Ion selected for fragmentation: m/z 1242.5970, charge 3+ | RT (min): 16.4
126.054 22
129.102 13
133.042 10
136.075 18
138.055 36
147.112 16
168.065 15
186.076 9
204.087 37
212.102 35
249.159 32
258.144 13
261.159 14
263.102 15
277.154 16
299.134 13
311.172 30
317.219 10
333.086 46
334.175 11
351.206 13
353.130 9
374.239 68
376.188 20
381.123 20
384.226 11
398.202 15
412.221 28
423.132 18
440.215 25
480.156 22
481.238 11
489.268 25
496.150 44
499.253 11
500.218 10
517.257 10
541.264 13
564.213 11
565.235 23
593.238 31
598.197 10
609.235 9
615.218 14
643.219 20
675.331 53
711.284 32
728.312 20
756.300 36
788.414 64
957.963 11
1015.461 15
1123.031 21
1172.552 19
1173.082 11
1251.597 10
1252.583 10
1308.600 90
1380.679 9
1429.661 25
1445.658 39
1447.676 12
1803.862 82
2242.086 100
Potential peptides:
#1 IYGC(cam)DFIVSATGVTPNVEPFLHGNSFDLGEDGGLK, probability 90%
Molecular formula: C167H249N41O54S
Calculated mass: 3724.7719 Da
Precursor mass error: -0.7 ppm
Backbone bonds with an ion: 14 of 34
Ions assigned: 147.11 is y1, 317.22 is y3, 374.24 is y4, 489.27 is y5, 675.33 is y7, 788.41 is y8, 1251.60 is y12, 1308.60 is y13, 1445.66 is y14, 2242.09 is y21, 277.15 is b2, 334.18 is b3, 609.24 is b5, 756.30 is b6, 129.10 is y1-H2O, 957.96 is y18-NH3²⁺, 249.16 is a2, 258.14 is internal VSA, 311.17 is internal PNV, 333.09 is internal GC(cam)D, 376.19 is internal DFI, 381.12 is internal YGC(cam), 412.22 is internal VTPN, 423.13 is internal C(cam)DF, 440.22 is internal PNVE, 480.16 is internal GC(cam)DF, 496.15 is internal YGC(cam)D, 133.04 is imm C(cam), 136.08 is imm Y

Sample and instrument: Recorded for this sample: material: cells. The enzyme used for digestion was trypsin. Acquisition was done on Orbitrap Fusion Lumos.